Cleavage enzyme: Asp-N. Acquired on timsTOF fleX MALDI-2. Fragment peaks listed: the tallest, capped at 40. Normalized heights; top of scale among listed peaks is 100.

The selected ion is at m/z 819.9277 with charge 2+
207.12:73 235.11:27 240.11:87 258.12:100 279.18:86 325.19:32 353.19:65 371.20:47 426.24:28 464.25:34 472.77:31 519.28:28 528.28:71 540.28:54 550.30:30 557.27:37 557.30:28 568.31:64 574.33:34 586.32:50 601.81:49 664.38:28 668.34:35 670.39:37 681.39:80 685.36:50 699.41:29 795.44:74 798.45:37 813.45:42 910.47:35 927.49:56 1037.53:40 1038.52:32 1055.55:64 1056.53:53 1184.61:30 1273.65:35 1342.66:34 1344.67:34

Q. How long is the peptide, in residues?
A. Residues: 14.

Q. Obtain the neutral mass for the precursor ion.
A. The calculation (m/z − 1.00728) × 2 returns 1637.841 Da.

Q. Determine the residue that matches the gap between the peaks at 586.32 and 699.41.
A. The spacing of 113.09 matches leucine or isoleucine (L/I), whose residue mass is 113.08.

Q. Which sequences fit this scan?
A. EQIKSLNNQFASFI
P(correct): 0.99

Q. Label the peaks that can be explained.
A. 353.19 -> b3-18, 371.20 -> b3, 464.25 -> b8^2+, 519.28 -> b9-18^2+, 528.28 -> b9^2+, 568.31 -> b5-18, 586.32 -> b5, 601.81 -> b10^2+, 681.39 -> b6-18, 699.41 -> b6, 795.44 -> b7-18, 813.45 -> b7, 910.47 -> b8-17, 927.49 -> b8, 1037.53 -> b9-18, 1038.52 -> b9-17, 1055.55 -> b9, 1184.61 -> b10-18, 1273.65 -> b11, 1342.66 -> b12-18

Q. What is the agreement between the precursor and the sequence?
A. The calculated m/z comes out at 819.9279, for an error of -0.3 ppm.

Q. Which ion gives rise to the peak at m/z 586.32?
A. At m/z 586.32 the ion is b5, which denotes the first 5 residues (EQIKS), charge 1+.

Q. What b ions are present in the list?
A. b3, b5, b6, b7, b8, b9, b10 and b11.